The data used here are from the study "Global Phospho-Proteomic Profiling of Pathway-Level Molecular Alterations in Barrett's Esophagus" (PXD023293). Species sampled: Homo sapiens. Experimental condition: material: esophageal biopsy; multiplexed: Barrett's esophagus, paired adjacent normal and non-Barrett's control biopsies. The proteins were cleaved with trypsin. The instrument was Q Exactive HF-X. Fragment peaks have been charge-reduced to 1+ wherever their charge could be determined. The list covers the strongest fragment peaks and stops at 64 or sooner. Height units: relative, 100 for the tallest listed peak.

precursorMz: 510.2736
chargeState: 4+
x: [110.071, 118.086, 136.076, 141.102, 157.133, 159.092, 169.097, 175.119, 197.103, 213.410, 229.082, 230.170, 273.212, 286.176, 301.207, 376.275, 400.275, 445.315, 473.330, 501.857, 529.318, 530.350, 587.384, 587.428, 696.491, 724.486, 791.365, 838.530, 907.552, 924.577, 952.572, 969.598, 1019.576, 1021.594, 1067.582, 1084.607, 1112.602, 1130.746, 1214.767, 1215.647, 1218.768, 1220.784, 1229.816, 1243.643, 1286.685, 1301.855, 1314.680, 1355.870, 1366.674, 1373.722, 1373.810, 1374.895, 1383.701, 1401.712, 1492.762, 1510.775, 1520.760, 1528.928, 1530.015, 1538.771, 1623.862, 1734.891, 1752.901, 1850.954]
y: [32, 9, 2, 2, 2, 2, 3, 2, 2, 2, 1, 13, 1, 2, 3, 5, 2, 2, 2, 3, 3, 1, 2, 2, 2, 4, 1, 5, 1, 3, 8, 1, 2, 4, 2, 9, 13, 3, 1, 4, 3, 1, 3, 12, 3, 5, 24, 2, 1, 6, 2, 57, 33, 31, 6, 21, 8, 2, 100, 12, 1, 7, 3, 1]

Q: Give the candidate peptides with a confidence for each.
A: [+229.1629]-K[+229.1629]HNNC[+57.0215]MASHLTPAV
How sure: confident, 99%

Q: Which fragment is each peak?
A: 110.071 immonium H; 118.086 y1; 141.102 int(PA-28); 169.097 int(PA); 230.170 cleaved tag; 286.176 y3; 587.428 b1; 696.491 a2; 724.486 b2; 838.530 b3; 924.577 a4; 952.572 b4; 1084.607 a5; 1112.602 b5; 1215.647 a6; 1243.643 b6; 1286.685 a7; 1314.680 b7; 1373.722 a8; 1383.701 b8-18; 1401.712 b8; 1510.775 a9; 1520.760 b9-18; 1538.771 b9; 1734.891 b11-18; 1752.901 b11

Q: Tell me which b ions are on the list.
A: b1, b2, b3, b4, b5, b6, b7, b8, b9 and b11.

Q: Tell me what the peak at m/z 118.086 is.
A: Identity of m/z 118.086: y1 - the last residue (V), charge 1+.